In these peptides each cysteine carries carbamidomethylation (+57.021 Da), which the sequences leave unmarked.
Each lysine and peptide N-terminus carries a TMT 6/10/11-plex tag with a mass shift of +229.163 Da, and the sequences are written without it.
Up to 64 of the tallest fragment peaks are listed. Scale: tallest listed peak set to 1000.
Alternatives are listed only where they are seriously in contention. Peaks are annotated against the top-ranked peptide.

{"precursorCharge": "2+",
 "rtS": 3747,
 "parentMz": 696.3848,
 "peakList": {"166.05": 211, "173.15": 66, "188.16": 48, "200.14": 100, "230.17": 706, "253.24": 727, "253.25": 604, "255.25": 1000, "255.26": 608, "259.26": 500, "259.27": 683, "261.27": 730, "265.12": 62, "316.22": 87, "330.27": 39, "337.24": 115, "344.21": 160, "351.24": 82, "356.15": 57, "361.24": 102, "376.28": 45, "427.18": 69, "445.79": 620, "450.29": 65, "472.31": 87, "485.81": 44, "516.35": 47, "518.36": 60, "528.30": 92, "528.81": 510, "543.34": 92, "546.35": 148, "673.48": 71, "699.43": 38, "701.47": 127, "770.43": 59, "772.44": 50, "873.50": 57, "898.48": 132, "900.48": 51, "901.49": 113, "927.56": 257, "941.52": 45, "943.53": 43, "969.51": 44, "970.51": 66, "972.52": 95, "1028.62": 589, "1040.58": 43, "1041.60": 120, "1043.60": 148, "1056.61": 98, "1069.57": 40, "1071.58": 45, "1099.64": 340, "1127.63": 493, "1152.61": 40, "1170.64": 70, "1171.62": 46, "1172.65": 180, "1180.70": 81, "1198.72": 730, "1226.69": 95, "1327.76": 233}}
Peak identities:
mz,ion
166.05,y1
265.12,y2
344.21,b1
701.47,b2
927.56,b4
1056.61,b5
528.81,b5^2
316.22,a1
673.48,a2
1028.62,a5
230.17,whole tag
Best candidate: NKPEEAVM(+15.99) (prob. 99%)
Modified residues: oxidation on M8
Precursor error: +1.3 ppm
Organism: Mytilus galloprovincialis
Observed mass: 1390.755 Da
Order not fixed by the main ion series: P3-E4

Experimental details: This one is from Mytilus galloprovincialis. The sample: material: oocytes; multiplexed conditions: seawater control, DMSO 1.5 M, ethylene glycol 1.5 M, each cryoprotectant with flash freezing or monitored slow freezing; fraction: 3. The peptides come from proteins digested with trypsin. Data acquired on LTQ Orbitrap Elite.